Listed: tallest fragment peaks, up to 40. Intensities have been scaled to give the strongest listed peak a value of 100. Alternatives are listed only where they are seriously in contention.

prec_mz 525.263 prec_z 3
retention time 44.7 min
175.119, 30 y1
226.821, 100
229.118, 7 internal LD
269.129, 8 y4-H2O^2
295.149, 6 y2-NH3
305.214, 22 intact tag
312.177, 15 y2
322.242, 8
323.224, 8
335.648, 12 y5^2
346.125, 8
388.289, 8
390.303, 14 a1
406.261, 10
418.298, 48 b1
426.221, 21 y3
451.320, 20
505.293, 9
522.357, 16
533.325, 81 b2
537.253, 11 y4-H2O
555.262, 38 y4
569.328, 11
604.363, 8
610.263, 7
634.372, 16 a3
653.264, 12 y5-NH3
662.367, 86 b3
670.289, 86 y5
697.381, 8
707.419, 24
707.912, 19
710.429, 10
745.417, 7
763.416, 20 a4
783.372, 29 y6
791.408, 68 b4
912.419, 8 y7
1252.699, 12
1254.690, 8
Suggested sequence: [TMTpro]-IDEELDENHR
Certainty: 0.99
Modified residues: a TMTpro tag on the N-terminus; Calculated mass: 1572.7705 Da; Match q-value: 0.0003; Protein: Bdellovibrio beta-sandwich domain-containing protein (Bd1046, Q6MP22); Position in protein: 368-377; Order not shown by the fragments: none

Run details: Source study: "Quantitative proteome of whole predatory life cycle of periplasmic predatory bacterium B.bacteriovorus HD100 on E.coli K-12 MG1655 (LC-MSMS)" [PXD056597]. Material from Bdellovibrio bacteriovorus HD100 was analysed. Sample conditions: strain: HD100 and K-12 MG1655; material: cell pellet; genotype: wild type; medium: Ca/HEPES buffer. Digestion: trypsin. Tandem mass spectra were obtained on Orbitrap Fusion Lumos.